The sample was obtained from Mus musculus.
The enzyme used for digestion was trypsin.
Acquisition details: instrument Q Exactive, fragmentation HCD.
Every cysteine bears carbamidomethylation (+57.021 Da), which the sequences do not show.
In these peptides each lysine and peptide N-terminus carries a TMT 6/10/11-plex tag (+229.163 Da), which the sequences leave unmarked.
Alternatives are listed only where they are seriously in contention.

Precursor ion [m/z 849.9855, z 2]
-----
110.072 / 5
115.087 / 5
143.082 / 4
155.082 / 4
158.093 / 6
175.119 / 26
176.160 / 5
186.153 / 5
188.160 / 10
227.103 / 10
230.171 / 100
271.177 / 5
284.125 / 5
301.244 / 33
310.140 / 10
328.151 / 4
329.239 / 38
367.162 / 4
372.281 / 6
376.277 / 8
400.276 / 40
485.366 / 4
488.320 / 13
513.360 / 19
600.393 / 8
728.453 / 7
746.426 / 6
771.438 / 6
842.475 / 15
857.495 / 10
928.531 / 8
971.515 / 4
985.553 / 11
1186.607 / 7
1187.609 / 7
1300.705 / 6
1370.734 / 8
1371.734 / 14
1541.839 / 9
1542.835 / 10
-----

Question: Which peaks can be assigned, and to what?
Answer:
cleaved tag	230.171
b2	400.276
b1	329.239
a1	301.244
y1	175.119
b3	513.360
y8	842.475
y13 iso1	1371.734
y4	488.320
b8	985.553
b6	857.495
int PET-18	310.140
int PE	227.103
y13	1370.734
b7	928.531
b4	600.393
y11 iso1	1187.609
y11	1186.607
b5	728.453
y7	771.438
y1-17	158.093
a2	372.281
int GPE	284.125
y2-17	271.177
a3	485.366
y9	971.515
int PET	328.151
int GP	155.082

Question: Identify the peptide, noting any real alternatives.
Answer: VALSQEAGPETVLR
Probability: 99%

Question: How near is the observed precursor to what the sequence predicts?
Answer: Compared with the calculated m/z (849.9830), the error amounts to +2.9 ppm.

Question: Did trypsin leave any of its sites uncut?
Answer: Missed sites: 0.

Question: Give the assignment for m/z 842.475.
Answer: For m/z 842.475, the assignment is y8: the last 8 residues (AGPETVLR), charge 1+.

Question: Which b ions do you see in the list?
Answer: b1, b2, b3, b4, b5, b6, b7 and b8.